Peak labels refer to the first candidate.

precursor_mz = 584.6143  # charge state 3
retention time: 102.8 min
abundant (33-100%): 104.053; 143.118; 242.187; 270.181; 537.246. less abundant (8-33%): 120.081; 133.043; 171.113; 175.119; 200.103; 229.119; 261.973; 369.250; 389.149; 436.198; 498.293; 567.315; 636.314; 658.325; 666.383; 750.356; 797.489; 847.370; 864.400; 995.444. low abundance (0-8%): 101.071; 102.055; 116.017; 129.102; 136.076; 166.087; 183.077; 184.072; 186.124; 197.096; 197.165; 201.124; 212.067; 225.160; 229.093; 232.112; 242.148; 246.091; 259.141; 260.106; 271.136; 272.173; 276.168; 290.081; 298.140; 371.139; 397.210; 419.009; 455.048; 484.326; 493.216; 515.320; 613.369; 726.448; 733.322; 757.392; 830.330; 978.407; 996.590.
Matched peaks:
175.119 → y1
276.168 → y2
436.198 → y3
537.246 → y4
636.314 → y5
750.356 → y6
864.400 → y7
995.444 → y8
171.113 → b1
270.181 → b2
369.250 → b3
498.293 → b4
658.325 → b5
757.392 → b6
259.141 → y2-NH3
847.370 → y7-NH3
978.407 → y8-NH3
143.118 → a1
242.187 → a2
201.124 → int VT
229.093 → int NN
229.119 → int VE
232.112 → int C(+57.02)V-CO
246.091 → int MN
260.106 → int C(+57.02)V
290.081 → int EC(+57.02)
371.139 → int VEC(+57.02)-H2O
389.149 → int VEC(+57.02)
102.055 → imm E
104.053 → imm M
133.043 → imm C(cam)
Match: (+57.02)-LVVEC(+57.02)VMNNVTC(+57.02)TR
Match confidence: strong, 90%
Modifications: carbamidomethylation on the N-terminus, carbamidomethylation on C5 and carbamidomethylation on C12; Formula: C70H122N22O24S3; Calculated monoisotopic mass: 1750.8164 Da; Precursor error: +2.6 ppm; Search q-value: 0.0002; Protein's organism: Homo sapiens; Neutral mass: 1750.821 Da

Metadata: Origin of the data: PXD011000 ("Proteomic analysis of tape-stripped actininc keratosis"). The sample originates from Homo sapiens. Sample conditions: material: skin stratum corneum (tape strip); clinical group: normal skin. Digestion: trypsin. Spectra were acquired by HCD fragmentation; the instrument was Q Exactive.